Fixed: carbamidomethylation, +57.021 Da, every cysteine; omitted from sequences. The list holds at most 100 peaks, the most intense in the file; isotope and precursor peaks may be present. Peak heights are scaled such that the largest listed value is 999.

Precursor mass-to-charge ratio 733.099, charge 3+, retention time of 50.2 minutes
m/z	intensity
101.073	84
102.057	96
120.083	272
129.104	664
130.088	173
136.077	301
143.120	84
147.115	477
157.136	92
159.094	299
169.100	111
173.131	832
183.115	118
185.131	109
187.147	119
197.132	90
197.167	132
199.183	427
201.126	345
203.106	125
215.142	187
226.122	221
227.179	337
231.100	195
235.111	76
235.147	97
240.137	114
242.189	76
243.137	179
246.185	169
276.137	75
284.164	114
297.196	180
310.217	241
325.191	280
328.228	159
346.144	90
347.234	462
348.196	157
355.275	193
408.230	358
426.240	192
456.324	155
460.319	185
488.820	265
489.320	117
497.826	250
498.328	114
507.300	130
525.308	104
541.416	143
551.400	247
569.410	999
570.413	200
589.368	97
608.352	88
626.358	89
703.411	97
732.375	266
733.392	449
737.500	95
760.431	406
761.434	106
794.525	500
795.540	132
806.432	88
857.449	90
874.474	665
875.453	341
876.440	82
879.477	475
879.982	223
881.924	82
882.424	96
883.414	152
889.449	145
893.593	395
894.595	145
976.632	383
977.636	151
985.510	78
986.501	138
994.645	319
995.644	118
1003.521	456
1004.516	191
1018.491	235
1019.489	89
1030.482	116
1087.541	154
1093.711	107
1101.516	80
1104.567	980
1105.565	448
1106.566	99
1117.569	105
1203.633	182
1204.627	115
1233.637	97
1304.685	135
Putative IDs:
1) KIITIPAGVTVTENGNEITVK, 99%
Calculated monoisotopic mass: 2196.2365 Da | Intensity explained: 72% | Bonds covered: 17 of 20 | Source protein: Large ribosomal subunit protein uL6 (rplF, A0AAW9K4H2) | Location: 7-27 | Species: Carnobacterium maltaromaticum | Measured neutral mass: 2196.275 Da
Peak assignments: immonium E (102.057), y1-H2O (129.104), y1-NH3 (130.088), y1 (147.115), int(PA) (169.100), int(VT-CO) (173.131), int(VT-H2O) (183.115), int(IT-CO) (187.147), int(IT-H2O) (197.132), int(II-CO) (199.183), int(VT) (201.126), int(TE-CO) (203.106), int(IT) (215.142), int(PAG) (226.122), int(II) (227.179), int(TE) (231.100), b2 (242.189), int(EI) (243.137), y2 (246.185), int(IIT-H2O) (310.217), int(PAGV) (325.191), int(IIT) (328.228), y3 (347.234), b3 (355.275), int(PAGVT) (426.240), b4 (456.324), y4 (460.319), b10-H2O^2+ (488.820), b10-H2O^2+ iso1 (489.320), b10^2+ (497.826), b10^2+ iso1 (498.328), int(PAGVTV) (525.308), a5 (541.416), b5-H2O (551.400), b5 (569.410), b5 iso1 (570.413), b12-NH3^2+ (589.368), y6 (703.411), b7 (737.500), y7 (760.431), y7 iso1 (761.434), b8 (794.525), y16-NH3^2+ (806.432), y8-NH3 (857.449), y8 (874.474), b9 (893.593), b9 iso1 (894.595), b10-H2O (976.632), b10-H2O iso1 (977.636), y9-H2O (985.510), y9-NH3 (986.501), b10 (994.645), b10 iso1 (995.644), y9 (1003.521), y9 iso1 (1004.516), y10-NH3 (1087.541), b11 (1093.711), y10 (1104.567), y10 iso1 (1105.565), y10 iso2 (1106.566), y11 (1203.633), y11 iso1 (1204.627), y12 (1304.685)

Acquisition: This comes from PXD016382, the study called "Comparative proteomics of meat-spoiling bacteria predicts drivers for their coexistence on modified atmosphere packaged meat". Experimental condition: material: bacterial cells; medium: meat simulation medium; time: exponential growth phase. The digestion used trypsin. Instrument: Q Exactive HF-X (fragmentation by HCD).